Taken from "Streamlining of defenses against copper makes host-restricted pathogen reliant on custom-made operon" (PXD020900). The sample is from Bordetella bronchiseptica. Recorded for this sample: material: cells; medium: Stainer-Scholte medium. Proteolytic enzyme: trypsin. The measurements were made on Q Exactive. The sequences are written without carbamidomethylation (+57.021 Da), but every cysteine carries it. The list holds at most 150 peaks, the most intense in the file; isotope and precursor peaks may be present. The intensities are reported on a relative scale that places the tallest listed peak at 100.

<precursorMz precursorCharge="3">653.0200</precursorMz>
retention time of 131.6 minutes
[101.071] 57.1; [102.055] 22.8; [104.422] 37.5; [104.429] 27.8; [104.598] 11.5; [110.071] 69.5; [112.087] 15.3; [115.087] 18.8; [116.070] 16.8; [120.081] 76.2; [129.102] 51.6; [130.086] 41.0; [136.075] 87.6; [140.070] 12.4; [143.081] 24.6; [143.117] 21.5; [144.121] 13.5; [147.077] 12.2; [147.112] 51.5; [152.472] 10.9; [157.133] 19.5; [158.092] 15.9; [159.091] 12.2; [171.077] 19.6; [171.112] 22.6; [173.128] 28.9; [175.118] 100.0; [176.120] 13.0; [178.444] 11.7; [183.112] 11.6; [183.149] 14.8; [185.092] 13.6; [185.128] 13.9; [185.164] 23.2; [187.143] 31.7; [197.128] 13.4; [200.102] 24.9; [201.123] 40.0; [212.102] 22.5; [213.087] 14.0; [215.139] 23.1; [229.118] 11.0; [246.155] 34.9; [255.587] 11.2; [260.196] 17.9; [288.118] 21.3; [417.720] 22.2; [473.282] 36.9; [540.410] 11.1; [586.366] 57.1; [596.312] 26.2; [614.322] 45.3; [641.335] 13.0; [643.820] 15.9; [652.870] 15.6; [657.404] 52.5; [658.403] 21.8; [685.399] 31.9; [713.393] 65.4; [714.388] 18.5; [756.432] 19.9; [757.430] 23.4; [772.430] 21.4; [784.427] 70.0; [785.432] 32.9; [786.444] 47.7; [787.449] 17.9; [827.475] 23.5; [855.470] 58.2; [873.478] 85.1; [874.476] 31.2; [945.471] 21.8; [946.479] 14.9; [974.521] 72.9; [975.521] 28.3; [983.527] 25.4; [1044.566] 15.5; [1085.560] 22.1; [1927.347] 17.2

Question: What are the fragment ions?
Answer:
m/z 101.07: Q immonium
m/z 102.06: E immonium
m/z 112.09: R-17 immonium
m/z 158.09: y1-17
m/z 175.12: y1
m/z 176.12: y1 M+1
m/z 246.16: y2
m/z 288.12: internal SEA
m/z 473.28: y4
m/z 586.37: y5
m/z 596.31: b6-18
m/z 614.32: b6
m/z 657.40: y6
m/z 658.40: y6 M+1
m/z 685.40: a7
m/z 713.39: b7
m/z 756.43: a8
m/z 784.43: b8
m/z 785.43: b8 M+1
m/z 786.44: y7
m/z 787.45: y7 M+1
m/z 827.48: a9
m/z 855.47: b9
m/z 873.48: y8
m/z 874.48: y8 M+1
m/z 974.52: y9
m/z 975.52: y9 M+1
m/z 983.53: b10
m/z 1085.56: y10-17

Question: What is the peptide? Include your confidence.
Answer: IRDAASVAAQTSEAIQVAR, firm, 99%

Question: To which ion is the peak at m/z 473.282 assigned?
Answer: The ion observed at m/z 473.282 is y4. It represents the last 4 residues (QVAR), charge 1+.

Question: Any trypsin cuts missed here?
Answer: The missed-cleavage count is 1, with no cut after R2.

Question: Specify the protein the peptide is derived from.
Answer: Thiamine pyrophosphate enzyme, N-terminal TPP binding domain protein (L490_1195, A0ABR4R858), residues 129 to 147.

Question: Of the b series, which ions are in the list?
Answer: b6, b7, b8, b9 and b10.